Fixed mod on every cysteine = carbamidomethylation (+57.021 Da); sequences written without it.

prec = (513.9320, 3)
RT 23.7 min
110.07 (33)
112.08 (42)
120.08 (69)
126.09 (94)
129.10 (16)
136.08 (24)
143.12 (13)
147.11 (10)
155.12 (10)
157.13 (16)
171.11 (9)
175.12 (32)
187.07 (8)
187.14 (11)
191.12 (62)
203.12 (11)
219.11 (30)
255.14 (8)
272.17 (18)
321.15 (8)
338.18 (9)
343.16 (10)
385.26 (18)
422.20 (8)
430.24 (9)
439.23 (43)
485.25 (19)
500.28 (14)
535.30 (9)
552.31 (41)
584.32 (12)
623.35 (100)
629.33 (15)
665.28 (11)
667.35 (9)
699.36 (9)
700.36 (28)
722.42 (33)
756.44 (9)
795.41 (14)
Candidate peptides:
#1 AFADAGDK[Acetyl]VAITYR (confidence 99%)
Chemical formula: C69H106N18O22; Error: +0.8 ppm; Share of listed intensity explained: 63%; Cleavages seen: 7 of 13; Protein: 3-oxoacyl-[acyl-carrier-protein] reductase (fabG, Q9S274); Residues: 21-34; Protein's organism: Streptomyces coelicolor; Precursor neutral mass: 1538.774 Da; Order not fixed by the main ion series: A1-F2, A3-K8
Identified fragments:
mz,ion
120.08,immonium F
126.09,immonium K(ac)-17
136.08,immonium Y
143.12,immonium K(ac)
171.11,internal-VA
175.12,y1
187.07,internal-AD
191.12,a2
219.11,b2
321.15,y2-17
338.18,y2
343.16,internal-GDK[Acetyl]
422.20,y3-17
439.23,y3
552.31,y4
623.35,y5
722.42,y6

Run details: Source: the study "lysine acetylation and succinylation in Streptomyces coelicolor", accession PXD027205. Sample origin: Streptomyces coelicolor. Mycelium from TSB with 50 mM glucose was lysed in urea buffer with deacetylase inhibitors, TCA-precipitated and trypsin-digested. Acetyl- or succinyl-lysine peptides were enriched with antibody beads and run by nanoLC-MS/MS, data-dependent top 20, on a Q Exactive Orbitrap. Experimental condition: strain: M145; material: mycelium cells; medium: TSB with 50 mM glucose; time: log phase, 2 days. Protein digestion was performed with trypsin. Fragmentation by HCD; spectra measured on Q Exactive HF-X.